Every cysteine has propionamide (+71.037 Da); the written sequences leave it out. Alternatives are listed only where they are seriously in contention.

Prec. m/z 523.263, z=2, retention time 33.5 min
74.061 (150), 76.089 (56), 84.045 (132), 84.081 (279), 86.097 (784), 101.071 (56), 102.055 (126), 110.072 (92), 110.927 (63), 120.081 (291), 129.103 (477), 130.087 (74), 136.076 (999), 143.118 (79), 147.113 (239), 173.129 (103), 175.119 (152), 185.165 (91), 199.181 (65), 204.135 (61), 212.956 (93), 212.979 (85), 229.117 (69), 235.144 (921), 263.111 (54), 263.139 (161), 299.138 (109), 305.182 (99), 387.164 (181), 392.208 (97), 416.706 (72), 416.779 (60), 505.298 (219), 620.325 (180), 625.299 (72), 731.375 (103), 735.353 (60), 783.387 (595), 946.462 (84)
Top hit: VYYDISSAK
Posterior probability: 99%
Could also be: none
Calculated mass: 1044.5128 Da
Matched intensity: 66%
Bonds covered: 5 of 8
Species: Bos taurus
Order not shown by the fragments: V1-Y2, I5-S6, S7-A8
Matched peaks:
* 136.076 = imm(Y)
* 235.144 = a2
* 86.097 = imm(L/I)
* 783.387 = y7
* 129.103 = y1-H2O
* 84.081 = imm(K-NH3)
* 147.113 = y1
* 505.298 = y5
* 620.325 = y6
* 263.139 = b2
* 305.182 = y3
* 130.087 = y1-NH3
* 229.117 = int DI

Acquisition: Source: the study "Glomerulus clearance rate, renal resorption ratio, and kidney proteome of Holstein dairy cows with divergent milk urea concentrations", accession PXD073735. The sample was sourced from Bos taurus. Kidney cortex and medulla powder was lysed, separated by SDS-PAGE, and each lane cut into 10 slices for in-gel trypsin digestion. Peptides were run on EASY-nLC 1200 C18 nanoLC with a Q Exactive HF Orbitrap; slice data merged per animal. Sample details: strain: German Holstein; material: kidney cortex and medulla; medium: total mixed ration, 15% crude protein. The digest was prepared with trypsin. Instrument of acquisition: Q Exactive HF.